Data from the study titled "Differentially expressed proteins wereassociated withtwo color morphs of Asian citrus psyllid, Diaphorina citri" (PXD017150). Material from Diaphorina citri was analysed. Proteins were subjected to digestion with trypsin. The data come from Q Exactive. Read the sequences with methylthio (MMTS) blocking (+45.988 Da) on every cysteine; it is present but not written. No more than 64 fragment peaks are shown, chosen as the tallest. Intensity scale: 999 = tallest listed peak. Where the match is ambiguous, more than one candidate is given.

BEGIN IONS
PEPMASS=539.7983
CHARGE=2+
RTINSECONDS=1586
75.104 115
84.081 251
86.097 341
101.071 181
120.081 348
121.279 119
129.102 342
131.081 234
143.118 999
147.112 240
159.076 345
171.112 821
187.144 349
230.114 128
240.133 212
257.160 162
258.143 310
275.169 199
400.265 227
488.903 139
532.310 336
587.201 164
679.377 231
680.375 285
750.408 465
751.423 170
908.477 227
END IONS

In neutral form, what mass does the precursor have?
Result 1077.582 Da; calc: (m/z − 1.00728) × 2.

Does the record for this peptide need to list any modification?
No, there is none to report.

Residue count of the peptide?
Peptide length = 11 residues.

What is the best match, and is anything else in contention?
* VASAAFGSLQK, probability 99%

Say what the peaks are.
84.081 = imm K-NH3, 86.097 = imm L/I, 101.071 = imm Q, 120.081 = imm F, 129.102 = y1-H2O, 131.081 = internal-AS-CO, 143.118 = a2, 147.112 = y1, 159.076 = internal-AS, 171.112 = b2, 230.114 = internal-ASA, 240.133 = b3-H2O, 257.160 = y2-H2O, 258.143 = b3, 275.169 = y2, 532.310 = y5, 679.377 = y6, 750.408 = y7, 908.477 = y9

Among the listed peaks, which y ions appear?
y1, y2, y5, y6, y7 and y9.